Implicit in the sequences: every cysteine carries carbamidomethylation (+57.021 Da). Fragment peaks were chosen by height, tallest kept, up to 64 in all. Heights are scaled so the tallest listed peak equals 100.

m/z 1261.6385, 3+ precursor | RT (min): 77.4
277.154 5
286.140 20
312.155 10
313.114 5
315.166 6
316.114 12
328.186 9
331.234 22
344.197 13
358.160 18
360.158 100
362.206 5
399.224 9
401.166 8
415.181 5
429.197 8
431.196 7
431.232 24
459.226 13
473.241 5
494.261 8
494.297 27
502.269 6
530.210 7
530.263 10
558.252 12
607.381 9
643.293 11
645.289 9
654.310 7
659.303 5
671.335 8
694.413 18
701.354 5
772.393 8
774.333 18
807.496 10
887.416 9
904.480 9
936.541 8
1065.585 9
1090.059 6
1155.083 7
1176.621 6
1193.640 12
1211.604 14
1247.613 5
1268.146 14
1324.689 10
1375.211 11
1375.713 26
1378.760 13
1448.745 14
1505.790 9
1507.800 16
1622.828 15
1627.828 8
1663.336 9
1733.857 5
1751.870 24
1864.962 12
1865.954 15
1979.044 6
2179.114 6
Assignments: 277.15 int. LY, 286.14 int. DVA, 315.17 int. SNL, 316.11 int. ADE, 328.19 int. LDV, 331.23 y3+, 344.20 int. LFT-H2O, 358.16 int. DEL, 360.16 b3+, 362.21 int. LFT, 399.22 int. LDVA, 401.17 int. DVAD, 415.18 int. VADE, 429.20 int. ADEL, 431.23 a4+, 459.23 b4+, 494.30 y4+, 502.27 a5+, 530.26 b5+, 607.38 y5+, 645.29 b6+, 694.41 y6+, 774.33 b7+, 807.50 y7+, 887.42 b8+, 936.54 y8+, 1065.59 y9+, 1090.06 y19++, 1176.62 y10-NH3+, 1193.64 y10+, 1211.60 y21++, 1268.15 y22++, 1324.69 y23++, 1375.21 y24++, 1375.71 y24++ isotope, 1378.76 y12+, 1448.75 y25++, 1507.80 y13+, 1622.83 y14+, 1733.86 y15-H2O+, 1751.87 y15+, 1864.96 y16+, 1865.95 y16+ isotope, 2179.11 y19+
Best match: MLDVADELFTLLNESNLIEDEGKQEELSLYLAK
Confidence: confident
Monoisotopic mass: 3781.8860 Da
Error: +2.0 ppm
Share of listed intensity explained: 81%
Bond coverage: 24 of 32
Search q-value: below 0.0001
From protein: Multidrug DMT transporter permease (VSAL_I0676, B6EGE5)
Organism: Aliivibrio salmonicida
Precursor neutral mass: 3781.894 Da
Order not fixed by the main ion series: M1-D3, N13-E14, S15-L17, G22-K23, L31-K33

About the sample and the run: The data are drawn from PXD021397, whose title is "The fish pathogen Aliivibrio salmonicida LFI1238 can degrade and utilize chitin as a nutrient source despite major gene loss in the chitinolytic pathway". The sample is from Aliivibrio salmonicida LFI1238. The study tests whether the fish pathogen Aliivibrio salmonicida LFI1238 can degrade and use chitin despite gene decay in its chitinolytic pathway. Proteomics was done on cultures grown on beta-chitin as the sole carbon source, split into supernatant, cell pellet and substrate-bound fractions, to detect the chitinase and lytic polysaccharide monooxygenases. Experimental condition: strain: LFI1238; medium: minimal medium with 1% beta-chitin as sole carbon source; time: mid-exponential phase. Proteolysis was carried out with trypsin. The instrument was Q Exactive, and the fragmentation method was HCD.